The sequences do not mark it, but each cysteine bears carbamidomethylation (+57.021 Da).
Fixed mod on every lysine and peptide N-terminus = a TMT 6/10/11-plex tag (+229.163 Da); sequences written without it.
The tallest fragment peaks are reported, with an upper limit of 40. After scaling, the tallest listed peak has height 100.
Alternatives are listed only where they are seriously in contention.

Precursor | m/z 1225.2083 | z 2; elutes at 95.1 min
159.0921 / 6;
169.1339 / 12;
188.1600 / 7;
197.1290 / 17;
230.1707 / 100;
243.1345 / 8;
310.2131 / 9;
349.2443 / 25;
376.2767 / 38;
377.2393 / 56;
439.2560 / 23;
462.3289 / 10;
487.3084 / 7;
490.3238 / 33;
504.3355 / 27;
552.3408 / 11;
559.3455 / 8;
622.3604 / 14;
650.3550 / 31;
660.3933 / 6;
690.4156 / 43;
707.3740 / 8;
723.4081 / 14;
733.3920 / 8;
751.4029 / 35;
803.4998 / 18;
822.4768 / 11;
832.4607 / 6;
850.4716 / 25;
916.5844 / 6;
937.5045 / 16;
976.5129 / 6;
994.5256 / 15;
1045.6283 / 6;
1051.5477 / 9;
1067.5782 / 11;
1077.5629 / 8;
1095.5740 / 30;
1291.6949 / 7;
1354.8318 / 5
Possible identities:
1. FLCTVSGTPVIEIIWQK - 99%
Elemental formula: C109[13C]8H187N23[15N]2O29S
Theoretical neutral mass: 2448.3856 Da
Mass error: +6.7 ppm
Bonds covered: 15 of 16
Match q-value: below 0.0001
From protein: Titin (Ttn, A2ASS6)
Species: Mus musculus
Precursor neutral mass: 2448.402 Da
Residues the ladder does not order: P9-V10
Matched peaks: cleaved tag = 230.1707, b(1) = 377.2393, y(3) = 690.4156, y(1) = 376.2767, b(4) = 751.4029, b(2) = 490.3238, b(3) = 650.3550, b(8) = 1095.5740, y(2) = 504.3355, a(1) = 349.2443, b(5) = 850.4716, internal PVIE = 439.2560, y(4) = 803.4998, internal PV = 197.1290, b(6) = 937.5045, b(7) = 994.5256, a(4) = 723.4081, a(3) = 622.3604, internal PV-CO = 169.1339, a(8) = 1067.5782, a(5) = 822.4768, internal PVIEI = 552.3408, a(2) = 462.3289, internal PVI = 310.2131, b(4)-H2O = 733.3920, internal IE = 243.1345, b(8)-H2O = 1077.5629, y(2)-NH3 = 487.3084, b(10) = 1291.6949, y(5) = 916.5844, b(7)-H2O = 976.5129, b(5)-H2O = 832.4607, y(6) = 1045.6283, imm W = 159.0921, y(9) = 1354.8318

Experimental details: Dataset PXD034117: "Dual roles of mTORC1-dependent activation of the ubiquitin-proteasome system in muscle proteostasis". The origin of the sample is Mus musculus. Recorded for this sample: material: skeletal muscle. The peptides result from digestion with trypsin. Spectra were acquired on Q Exactive HF.